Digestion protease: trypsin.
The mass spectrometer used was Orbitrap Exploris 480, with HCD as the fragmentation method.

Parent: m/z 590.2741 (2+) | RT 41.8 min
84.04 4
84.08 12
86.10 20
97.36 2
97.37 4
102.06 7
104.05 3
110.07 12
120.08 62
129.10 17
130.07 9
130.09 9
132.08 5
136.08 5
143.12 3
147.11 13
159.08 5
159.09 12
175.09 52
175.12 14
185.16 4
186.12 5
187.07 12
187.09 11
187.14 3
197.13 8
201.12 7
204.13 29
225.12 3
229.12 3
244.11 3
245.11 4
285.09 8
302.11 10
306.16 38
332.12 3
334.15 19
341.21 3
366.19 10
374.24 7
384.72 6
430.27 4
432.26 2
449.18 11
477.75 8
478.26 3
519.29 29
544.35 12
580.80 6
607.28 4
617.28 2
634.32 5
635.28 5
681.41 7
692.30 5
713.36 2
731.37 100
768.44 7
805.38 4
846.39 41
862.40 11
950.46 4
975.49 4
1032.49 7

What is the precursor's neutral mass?
The m/z less the proton mass (1.00728), all multiplied by 2, is 1178.534 Da.

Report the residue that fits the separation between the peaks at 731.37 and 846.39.
The distance between the peaks is 115.02, which fits the residue mass of aspartate (D), 115.03.

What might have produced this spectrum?
FWDPDSGTVR, very high

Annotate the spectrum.
175.12 y1; 432.26 y4; 519.29 y5; 634.32 y6; 731.37 y7; 366.19 y7²⁺; 846.39 y8; 334.15 b2; 449.18 b3; 713.36 y7-H2O; 306.16 a2; 159.08 int. GT; 201.12 int. TV; 302.11 int. WD; 120.08 imm F; 159.09 imm W

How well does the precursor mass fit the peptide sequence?
Calc. m/z 590.2751, error -1.7 ppm.